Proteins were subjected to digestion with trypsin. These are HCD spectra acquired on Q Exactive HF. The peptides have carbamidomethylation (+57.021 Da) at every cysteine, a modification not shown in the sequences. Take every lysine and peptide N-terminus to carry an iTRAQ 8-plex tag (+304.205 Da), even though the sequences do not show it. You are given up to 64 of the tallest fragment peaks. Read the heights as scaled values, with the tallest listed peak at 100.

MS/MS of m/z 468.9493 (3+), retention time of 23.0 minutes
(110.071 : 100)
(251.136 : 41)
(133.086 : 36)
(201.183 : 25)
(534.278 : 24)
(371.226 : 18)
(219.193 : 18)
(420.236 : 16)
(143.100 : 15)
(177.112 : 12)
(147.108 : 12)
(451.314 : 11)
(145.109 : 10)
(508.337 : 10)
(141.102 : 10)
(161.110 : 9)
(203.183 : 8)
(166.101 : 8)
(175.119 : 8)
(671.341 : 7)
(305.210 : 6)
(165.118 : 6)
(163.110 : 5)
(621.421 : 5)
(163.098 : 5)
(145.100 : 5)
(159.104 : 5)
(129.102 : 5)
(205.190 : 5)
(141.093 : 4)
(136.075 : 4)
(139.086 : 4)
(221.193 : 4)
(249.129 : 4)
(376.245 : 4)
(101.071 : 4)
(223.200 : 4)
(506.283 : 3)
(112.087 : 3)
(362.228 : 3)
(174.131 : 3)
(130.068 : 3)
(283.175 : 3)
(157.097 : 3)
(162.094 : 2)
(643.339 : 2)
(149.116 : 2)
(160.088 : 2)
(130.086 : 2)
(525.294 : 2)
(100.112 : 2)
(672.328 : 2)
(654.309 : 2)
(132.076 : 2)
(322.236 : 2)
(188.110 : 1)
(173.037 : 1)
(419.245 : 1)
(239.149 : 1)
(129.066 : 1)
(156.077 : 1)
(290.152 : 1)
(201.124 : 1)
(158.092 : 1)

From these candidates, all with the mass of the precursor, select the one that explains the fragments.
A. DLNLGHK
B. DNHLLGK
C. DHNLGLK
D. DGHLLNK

Best fit: B

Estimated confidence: 98%
Interpreted peaks:
* 451.314 = y1
* 508.337 = y2
* 621.421 = y3
* 420.236 = b1
* 534.278 = b2
* 671.341 = b3
* 654.309 = b3-NH3
* 506.283 = a2
* 643.339 = a3
* 110.071 = H immonium
* 305.210 = tag ion